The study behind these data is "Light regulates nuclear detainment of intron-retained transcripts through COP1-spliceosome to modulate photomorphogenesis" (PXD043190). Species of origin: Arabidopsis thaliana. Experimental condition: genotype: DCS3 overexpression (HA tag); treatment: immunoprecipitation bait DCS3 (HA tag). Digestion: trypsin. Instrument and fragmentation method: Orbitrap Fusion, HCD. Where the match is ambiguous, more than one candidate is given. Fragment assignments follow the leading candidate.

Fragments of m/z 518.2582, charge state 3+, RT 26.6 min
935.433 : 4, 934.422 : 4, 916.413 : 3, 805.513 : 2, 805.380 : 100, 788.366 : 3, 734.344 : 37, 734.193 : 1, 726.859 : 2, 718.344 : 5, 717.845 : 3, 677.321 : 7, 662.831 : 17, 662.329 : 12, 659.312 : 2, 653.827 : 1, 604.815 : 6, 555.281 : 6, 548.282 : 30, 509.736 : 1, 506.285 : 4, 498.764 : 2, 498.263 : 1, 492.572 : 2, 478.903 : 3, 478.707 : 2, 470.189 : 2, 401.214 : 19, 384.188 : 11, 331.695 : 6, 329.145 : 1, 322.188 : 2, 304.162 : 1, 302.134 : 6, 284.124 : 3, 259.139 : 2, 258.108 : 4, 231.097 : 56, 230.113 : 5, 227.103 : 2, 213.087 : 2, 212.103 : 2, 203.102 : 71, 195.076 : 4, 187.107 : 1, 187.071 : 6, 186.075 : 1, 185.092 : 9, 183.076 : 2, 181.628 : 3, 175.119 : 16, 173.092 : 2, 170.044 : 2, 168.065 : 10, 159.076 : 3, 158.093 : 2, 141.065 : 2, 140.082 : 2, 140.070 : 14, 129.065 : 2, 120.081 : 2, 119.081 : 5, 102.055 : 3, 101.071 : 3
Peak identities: 175.119 y1; 506.285 y4; 331.695 y5^2; 498.263 y8^2; 555.281 y9^2; 604.815 y10^2; 662.329 y11^2; 230.113 b2; 158.093 y1-NH3; 717.845 y12-NH3^2; 212.103 b2-H2O; 213.087 b2-NH3; 101.071 Imm-Q; 120.081 Imm-F; 498.764 y8^2+i; 662.831 y11^2+i; 718.344 y12-NH3^2+i
Top hit: TQDVNFADRPPHR 90%
Modifications: none
Calculated monoisotopic mass: 1551.7542 Da
Bond coverage: 7 of 12
Order not fixed by the main ion series: T1-Q2, F6-D8, P10-H12
Probably co-isolated: TEAGEFPER (2+), giving 231.097 b2; 302.134 b3; 304.162 y2; 401.214 y3; 548.282 y4; 677.321 y5; 734.344 y6; 805.380 y7; 934.422 y8